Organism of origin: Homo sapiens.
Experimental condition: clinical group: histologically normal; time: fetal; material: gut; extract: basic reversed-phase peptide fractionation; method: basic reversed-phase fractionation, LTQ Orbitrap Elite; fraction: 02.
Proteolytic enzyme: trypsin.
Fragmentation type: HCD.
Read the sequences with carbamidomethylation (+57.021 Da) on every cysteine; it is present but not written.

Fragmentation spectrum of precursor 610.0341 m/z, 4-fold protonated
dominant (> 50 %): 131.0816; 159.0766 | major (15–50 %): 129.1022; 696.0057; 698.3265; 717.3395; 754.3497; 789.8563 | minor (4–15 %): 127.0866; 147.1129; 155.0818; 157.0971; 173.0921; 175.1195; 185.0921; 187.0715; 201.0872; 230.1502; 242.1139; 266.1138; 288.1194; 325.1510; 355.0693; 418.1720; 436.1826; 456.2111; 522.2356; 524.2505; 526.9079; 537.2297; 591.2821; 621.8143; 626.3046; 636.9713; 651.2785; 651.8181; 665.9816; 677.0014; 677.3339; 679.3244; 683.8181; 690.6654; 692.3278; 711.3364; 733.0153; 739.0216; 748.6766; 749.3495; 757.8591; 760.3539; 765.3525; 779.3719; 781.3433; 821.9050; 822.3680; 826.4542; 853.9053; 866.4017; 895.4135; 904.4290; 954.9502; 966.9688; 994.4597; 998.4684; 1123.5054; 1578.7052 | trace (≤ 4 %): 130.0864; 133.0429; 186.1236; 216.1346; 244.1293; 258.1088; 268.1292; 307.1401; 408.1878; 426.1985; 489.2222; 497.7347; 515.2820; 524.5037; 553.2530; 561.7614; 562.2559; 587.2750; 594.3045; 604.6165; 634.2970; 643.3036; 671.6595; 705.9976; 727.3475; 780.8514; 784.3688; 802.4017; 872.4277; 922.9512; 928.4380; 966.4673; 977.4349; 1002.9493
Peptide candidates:
  SAEGPSTTKPDDKEQSKEM(+15.99)NNK (0.99)
Molecular formula: C97H161N29O42S; Precursor mass error: -0.1 ppm; Backbone bonds with an ion: 18 of 21; Protein match: Microtubule-associated protein 6 (MAP6, Q96JE9); Position in protein: 412-433; Species: Homo sapiens; Observed mass: 2436.107 Da; Order taken from the database: S1-A2, P10-D11, M19-N20
Identified fragments: 147.11 y1; 131.08 y2++; 522.24 y4; 651.28 y5; 779.37 y6; 866.40 y7; 994.46 y8; 497.73 y8++; 1123.51 y9; 562.26 y9++; 626.30 y10++; 683.82 y11++; 456.21 y11+++; 1578.71 y13; 789.86 y13++; 526.91 y13+++; 853.91 y14++; 904.43 y15++; 954.95 y16++; 636.97 y16+++; 998.47 y17++; 665.98 y17+++; 698.33 y18+++; 717.34 y19+++; 760.35 y20+++; 159.08 b2; 288.12 b3; 129.10 y1-H2O; 130.09 y1-NH3; 244.13 y2-NH3; 587.28 y5-CH4SO; 802.40 y7-CH4SO; 977.43 y8-NH3; 489.22 y8-NH3++; 553.25 y9-H2O++; 594.30 y10-CH4SO++; 651.82 y11-CH4SO++; 757.86 y13-CH4SO++; 780.85 y13-H2O++; 781.34 y13-NH3++; 821.91 y14-CH4SO++; 872.43 y15-CH4SO++; 922.95 y16-CH4SO++; 966.47 y17-CH4SO++; 127.09 internal-GP-CO; 155.08 internal-GP; 157.10 internal-PS-CO; 173.09 internal-AE-CO; 185.09 internal-PS; 187.07 internal-EG; 201.09 internal-AE; 216.13 internal-SK; 230.15 internal-TK; 242.11 internal-GPS; 258.11 internal-EQ; 515.28 internal-PSTTK; 966.97 y17-CH4SO++ iso1